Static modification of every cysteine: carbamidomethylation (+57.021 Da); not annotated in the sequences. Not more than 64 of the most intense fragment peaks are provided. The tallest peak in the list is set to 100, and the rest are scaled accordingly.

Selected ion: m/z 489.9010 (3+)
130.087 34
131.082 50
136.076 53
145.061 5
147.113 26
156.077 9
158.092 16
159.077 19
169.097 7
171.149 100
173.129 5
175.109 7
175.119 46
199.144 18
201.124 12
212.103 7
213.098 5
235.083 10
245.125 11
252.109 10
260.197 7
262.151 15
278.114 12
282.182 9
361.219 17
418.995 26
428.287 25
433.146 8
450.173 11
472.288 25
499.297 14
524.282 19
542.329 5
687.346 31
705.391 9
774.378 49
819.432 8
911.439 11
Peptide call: VVEDNHSYYVSR [0.99]
PTMs: none; Formula: C64H94N18O22; Calculated monoisotopic mass: 1466.6790 Da; Precursor mass error: +1.5 ppm; Share of listed intensity explained: 53%; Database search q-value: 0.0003; Order not fixed by the main ion series: E3-N5
Ions assigned: 171.15 = a2+, 136.08 = imm. Y, 774.38 = y6+, 175.12 = y1+, 687.35 = y5+, 524.28 = y4+, 199.14 = b2+, 361.22 = y3+, 158.09 = y1-NH3+, 262.15 = y2+, 911.44 = y7+, 245.13 = y2-NH3+, 252.11 = int NH

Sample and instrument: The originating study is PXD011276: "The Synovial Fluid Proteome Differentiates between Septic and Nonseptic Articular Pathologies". The sample was sourced from Equus caballus. The sample: material: synovial fluid; health: healthy; collection: post mortem, abattoir; extract: ProteoMiner low-abundance protein enrichment, on-bead tryptic digest. The sample was digested using trypsin. Instrument | Q Exactive.